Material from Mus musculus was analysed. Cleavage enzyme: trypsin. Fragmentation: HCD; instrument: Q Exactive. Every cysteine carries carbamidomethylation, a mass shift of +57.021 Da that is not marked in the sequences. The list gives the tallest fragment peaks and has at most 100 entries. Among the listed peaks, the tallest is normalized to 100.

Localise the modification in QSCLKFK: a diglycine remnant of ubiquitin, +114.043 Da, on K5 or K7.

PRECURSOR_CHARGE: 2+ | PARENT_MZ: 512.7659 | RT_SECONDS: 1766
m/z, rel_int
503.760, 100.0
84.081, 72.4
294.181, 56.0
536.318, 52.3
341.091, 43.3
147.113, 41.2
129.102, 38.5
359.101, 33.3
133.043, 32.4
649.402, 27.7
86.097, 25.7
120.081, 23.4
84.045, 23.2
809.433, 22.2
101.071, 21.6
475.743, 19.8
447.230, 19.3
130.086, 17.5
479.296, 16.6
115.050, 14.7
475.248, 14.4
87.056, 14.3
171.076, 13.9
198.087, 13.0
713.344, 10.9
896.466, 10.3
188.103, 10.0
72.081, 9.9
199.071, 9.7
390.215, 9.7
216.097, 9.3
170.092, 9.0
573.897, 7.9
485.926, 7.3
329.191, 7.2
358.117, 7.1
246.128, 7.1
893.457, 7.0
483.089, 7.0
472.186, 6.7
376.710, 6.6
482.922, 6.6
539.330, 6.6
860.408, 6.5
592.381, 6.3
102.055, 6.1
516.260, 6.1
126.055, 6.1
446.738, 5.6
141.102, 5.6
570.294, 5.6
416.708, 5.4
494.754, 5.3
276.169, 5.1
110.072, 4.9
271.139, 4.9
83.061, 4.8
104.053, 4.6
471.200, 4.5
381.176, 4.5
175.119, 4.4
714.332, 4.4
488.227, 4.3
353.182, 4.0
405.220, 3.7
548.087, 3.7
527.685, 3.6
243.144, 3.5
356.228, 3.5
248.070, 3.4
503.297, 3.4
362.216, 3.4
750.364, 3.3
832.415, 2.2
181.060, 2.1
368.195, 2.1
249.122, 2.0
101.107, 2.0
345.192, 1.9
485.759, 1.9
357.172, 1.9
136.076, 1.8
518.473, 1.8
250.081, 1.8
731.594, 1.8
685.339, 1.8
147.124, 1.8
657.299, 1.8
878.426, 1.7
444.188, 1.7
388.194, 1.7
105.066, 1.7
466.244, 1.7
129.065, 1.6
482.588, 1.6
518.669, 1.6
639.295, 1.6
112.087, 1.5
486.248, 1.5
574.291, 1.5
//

Putting the modification on K5 matches y1+ at 147.113, y2+ at 294.181 and b6+ at 878.426; putting it on K7 does not. The modified site is K5, giving QSCLK(gg)FK.

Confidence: high, 99%
Fragment ions: 84.045 is imm. Q-NH3; 84.081 is imm. K-NH3; 86.097 is imm. L/I; 101.071 is a1+; 101.107 is imm. K; 120.081 is imm. F; 129.102 is y1-H2O+; 130.086 is y1-NH3+; 133.043 is imm. C(cam); 147.113 is y1+; 188.103 is a2+; 198.087 is b2-H2O+; 199.071 is b2-NH3+; 216.097 is b2+; 248.070 is int. SC; 276.169 is y2-H2O+; 294.181 is y2+; 356.228 is int. LK(gg); 357.172 is b5-H2O++; 358.117 is b3-H2O+; 359.101 is b3-NH3+; 362.216 is int. K(gg)F-CO; 390.215 is int. K(gg)F; 405.220 is y5++; 471.200 is b4-H2O+; 472.186 is b4-NH3+; 503.297 is int. LK(gg)F; 503.760 is p-H2O++; 516.260 is int. CLK(gg); 536.318 is y3+; 649.402 is y4+; 713.344 is b5-H2O+; 809.433 is y5+; 860.408 is b6-H2O+; 878.426 is b6+; 896.466 is y6+